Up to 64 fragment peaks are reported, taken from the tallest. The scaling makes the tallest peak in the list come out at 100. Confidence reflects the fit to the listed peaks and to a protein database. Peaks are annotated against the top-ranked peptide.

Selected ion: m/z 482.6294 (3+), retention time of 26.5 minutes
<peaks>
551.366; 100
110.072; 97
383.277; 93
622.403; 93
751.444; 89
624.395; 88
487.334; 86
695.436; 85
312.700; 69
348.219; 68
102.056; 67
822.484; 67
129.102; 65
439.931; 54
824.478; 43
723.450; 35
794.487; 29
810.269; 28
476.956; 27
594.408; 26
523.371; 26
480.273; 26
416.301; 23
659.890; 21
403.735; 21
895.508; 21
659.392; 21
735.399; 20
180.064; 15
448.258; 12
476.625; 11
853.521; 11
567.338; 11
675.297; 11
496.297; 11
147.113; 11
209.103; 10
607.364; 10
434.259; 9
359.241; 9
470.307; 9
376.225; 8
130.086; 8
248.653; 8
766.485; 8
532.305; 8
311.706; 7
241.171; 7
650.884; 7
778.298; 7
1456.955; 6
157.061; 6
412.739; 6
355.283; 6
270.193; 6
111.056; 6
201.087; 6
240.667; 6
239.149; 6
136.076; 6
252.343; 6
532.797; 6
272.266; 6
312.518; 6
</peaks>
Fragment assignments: 102.056: imm. E; 110.072: imm. H; 129.102: y1-H2O; 130.086: y1-NH3; 147.113: y1; 201.087: internal AE; 209.103: internal AH; 240.667: b4(2+); 270.193: b2; 311.706: b6(2+); 312.700: y5(2+); 348.219: y6(2+); 355.283: a3; 376.225: b7(2+); 383.277: b3; 403.735: y7-H2O(2+); 412.739: y7(2+); 416.301: y3; 448.258: y8(2+); 470.307: y4-NH3; 476.625: precursor-H2O(3+); 476.956: precursor-NH3(3+); 480.273: b9(2+); 487.334: y4; 523.371: a5; 532.305: y10(2+); 551.366: b5; 594.408: a6; 607.364: y5-NH3; 622.403: b6; 624.395: y5; 695.436: y6; 723.450: a7; 751.444: b7; 794.487: a8; 822.484: b8; 824.478: y7; 895.508: y8
Suggested sequence: RLLPAAEAHARLK
ID confidence: 99%
Not ruled out: -
Chemical formula: C64H112N22O16
Precursor error: +2.6 ppm
From protein: Tripartite motif-containing protein 72 (TRIM72, Q6ZMU5)
Residues: 118-130
Order not shown by the fragments: R1-L2, R11-L12

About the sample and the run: organism=Homo sapiens. The experiment used HCD for fragmentation.